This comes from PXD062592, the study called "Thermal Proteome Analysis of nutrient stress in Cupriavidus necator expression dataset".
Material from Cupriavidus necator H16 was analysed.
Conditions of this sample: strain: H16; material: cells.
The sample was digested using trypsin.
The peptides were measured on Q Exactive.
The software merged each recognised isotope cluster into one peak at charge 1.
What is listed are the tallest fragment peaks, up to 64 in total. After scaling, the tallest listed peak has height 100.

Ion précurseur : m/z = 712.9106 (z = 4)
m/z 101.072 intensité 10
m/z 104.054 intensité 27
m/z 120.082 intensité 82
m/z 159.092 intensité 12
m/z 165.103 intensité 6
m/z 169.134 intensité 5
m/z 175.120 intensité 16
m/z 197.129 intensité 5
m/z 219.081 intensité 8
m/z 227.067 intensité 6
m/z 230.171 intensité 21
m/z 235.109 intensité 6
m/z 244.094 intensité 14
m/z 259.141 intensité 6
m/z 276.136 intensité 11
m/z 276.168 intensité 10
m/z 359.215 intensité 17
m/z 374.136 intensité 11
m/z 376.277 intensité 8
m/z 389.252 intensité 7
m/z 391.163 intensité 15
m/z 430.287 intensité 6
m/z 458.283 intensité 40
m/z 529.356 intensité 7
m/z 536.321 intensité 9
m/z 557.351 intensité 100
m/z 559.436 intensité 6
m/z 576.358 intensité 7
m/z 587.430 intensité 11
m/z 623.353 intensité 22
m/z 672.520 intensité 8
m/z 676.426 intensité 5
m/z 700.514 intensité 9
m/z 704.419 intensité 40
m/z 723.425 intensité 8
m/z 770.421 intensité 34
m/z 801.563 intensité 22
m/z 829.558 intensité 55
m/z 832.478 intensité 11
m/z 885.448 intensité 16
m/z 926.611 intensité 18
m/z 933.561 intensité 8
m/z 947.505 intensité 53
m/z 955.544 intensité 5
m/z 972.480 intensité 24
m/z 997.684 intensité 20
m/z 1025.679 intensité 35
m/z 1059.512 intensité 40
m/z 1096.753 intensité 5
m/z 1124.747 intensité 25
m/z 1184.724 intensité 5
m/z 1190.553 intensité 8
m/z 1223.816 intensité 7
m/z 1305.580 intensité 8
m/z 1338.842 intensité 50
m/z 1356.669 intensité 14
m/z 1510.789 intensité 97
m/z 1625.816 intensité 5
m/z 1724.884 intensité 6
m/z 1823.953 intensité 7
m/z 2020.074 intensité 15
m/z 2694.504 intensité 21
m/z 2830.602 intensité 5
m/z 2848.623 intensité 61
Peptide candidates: no confident match